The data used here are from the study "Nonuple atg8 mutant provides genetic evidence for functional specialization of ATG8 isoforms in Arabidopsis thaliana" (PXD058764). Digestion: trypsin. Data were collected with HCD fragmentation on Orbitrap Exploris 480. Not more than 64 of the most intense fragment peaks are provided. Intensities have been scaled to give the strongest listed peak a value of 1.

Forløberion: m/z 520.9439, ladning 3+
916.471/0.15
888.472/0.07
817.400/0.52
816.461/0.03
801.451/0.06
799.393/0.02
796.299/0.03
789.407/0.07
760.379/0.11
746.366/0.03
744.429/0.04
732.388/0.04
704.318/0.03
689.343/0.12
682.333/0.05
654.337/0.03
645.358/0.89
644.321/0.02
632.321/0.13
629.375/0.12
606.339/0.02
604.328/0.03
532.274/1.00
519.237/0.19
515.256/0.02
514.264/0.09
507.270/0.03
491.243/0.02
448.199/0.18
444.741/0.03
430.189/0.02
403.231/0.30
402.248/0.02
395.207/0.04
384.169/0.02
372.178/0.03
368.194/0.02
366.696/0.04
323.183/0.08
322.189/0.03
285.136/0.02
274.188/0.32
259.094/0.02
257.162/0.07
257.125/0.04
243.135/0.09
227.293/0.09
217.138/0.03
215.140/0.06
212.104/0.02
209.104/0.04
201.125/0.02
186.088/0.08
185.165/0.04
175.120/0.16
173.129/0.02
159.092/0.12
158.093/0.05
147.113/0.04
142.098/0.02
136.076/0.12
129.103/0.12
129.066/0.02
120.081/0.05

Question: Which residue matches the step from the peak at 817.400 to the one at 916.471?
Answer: The match is valine (V): gap 99.071, residue mass 99.068.

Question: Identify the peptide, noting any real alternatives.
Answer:
1. YFHALGAGVIEEVR: 99%

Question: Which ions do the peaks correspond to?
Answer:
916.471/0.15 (b9)
888.472/0.07 (a9)
817.400/0.52 (b8)
816.461/0.03 (?)
801.451/0.06 (y7)
799.393/0.02 (b8-H2O)
796.299/0.03 (?)
789.407/0.07 (a8)
760.379/0.11 (b7)
746.366/0.03 (?)
744.429/0.04 (y6)
732.388/0.04 (a7)
704.318/0.03 (?)
689.343/0.12 (b6)
682.333/0.05 (?)
654.337/0.03 (?)
645.358/0.89 (y5)
644.321/0.02 (b12²⁺)
632.321/0.13 (b5)
629.375/0.12 (?)
606.339/0.02 (?)
604.328/0.03 (a5)
532.274/1.00 (y4)
519.237/0.19 (b4)
515.256/0.02 (?)
514.264/0.09 (y4-H2O)
507.270/0.03 (?)
491.243/0.02 (a4)
448.199/0.18 (b3)
444.741/0.03 (?)
430.189/0.02 (b3-H2O)
403.231/0.30 (y3)
402.248/0.02 (?)
395.207/0.04 (?)
384.169/0.02 (?)
372.178/0.03 (int IEE)
368.194/0.02 (?)
366.696/0.04 (?)
323.183/0.08 (y5²⁺)
322.189/0.03 (int HAL)
285.136/0.02 (int FH)
274.188/0.32 (y2)
259.094/0.02 (int EE)
257.162/0.07 (y2-NH3)
257.125/0.04 (?)
243.135/0.09 (int IE)
227.293/0.09 (?)
217.138/0.03 (?)
215.140/0.06 (int IE-CO)
212.104/0.02 (?)
209.104/0.04 (int HA)
201.125/0.02 (?)
186.088/0.08 (int GAG)
185.165/0.04 (?)
175.120/0.16 (y1)
173.129/0.02 (?)
159.092/0.12 (?)
158.093/0.05 (y1-NH3)
147.113/0.04 (?)
142.098/0.02 (?)
136.076/0.12 (Y immonium)
129.103/0.12 (?)
129.066/0.02 (int GA)
120.081/0.05 (F immonium)

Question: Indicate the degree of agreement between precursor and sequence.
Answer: Expected m/z 520.9438; deviation +0.2 ppm.

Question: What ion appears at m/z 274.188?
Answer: Peak at m/z 274.188, assigned y2: the last 2 residues (VR), charge 1+.

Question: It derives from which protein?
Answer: Oligouridylate-binding protein 1C (UBP1C, Q9LJH8), residues 284 to 297; it is shared, with other genes numbering 1.

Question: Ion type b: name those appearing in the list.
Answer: b3, b4, b5, b6, b7, b8, b9 and b12.